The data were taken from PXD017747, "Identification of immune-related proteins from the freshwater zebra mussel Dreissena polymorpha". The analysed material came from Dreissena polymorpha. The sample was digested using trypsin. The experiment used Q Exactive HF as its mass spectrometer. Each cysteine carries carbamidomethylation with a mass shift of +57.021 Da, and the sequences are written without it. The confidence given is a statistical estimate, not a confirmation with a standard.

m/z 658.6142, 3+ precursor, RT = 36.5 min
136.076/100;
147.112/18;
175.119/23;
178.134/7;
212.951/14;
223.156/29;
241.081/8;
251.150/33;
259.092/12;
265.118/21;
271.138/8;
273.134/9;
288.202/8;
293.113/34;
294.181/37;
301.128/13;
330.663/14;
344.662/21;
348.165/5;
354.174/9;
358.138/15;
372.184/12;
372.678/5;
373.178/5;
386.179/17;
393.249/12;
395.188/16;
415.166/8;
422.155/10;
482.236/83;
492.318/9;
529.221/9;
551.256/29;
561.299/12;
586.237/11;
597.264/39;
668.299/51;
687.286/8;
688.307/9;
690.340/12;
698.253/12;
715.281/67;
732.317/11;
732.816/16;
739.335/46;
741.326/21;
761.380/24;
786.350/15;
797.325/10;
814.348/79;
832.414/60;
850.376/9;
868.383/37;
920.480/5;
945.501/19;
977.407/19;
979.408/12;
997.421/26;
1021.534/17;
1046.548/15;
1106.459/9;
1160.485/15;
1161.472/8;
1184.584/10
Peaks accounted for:
- y(1) +R, 175.12
- y(4) +GSY, 482.24
- y(5) +D, 597.26
- y(6) +A, 668.30
- y(7) +A, 739.34
- y(8) +E, 868.38
- y(9) +E, 997.42
- y(10) +Y, 1160.49
- b(2) +HY, 301.13
- b(3) +N, 415.17
- b(4) +N, 529.22
- b(5) +G, 586.24
- b(6) +E, 715.28
- b(6)(2+), 358.14
- b(7) +V, 814.35
- b(8) +Y, 977.41
- b(9) +E, 1106.46
- y(8)-H2O, 850.38
- y(9)-H2O, 979.41
- b(6)-NH3, 698.25
- b(7)-NH3, 797.33
- a(2), 273.13
- a(6), 687.29
- a(7), 786.35
- internal EE-H2O, 241.08
- internal EE, 259.09
- internal YE-CO, 265.12
- internal YE, 293.11
- internal YEE, 422.16
- imm Y, 136.08
Rank 1: HYNNGEVYEEAADGSYR - high
Modifications: none
Calculated mass: 1972.8187 Da
Precursor mass error: +1.0 ppm
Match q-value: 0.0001
Protein's organism: Dreissena polymorpha
Order not shown by the fragments: H1-Y2, G14-Y16
Apparently also in the isolation window: AAQTLAAEGSEIR (2+), giving b(3) 271.14, y(2) 288.20, y(5) 561.30, y(6) 690.34, y(7) 761.38, y(8) 832.41, y(9) 945.50, y(10) 1046.55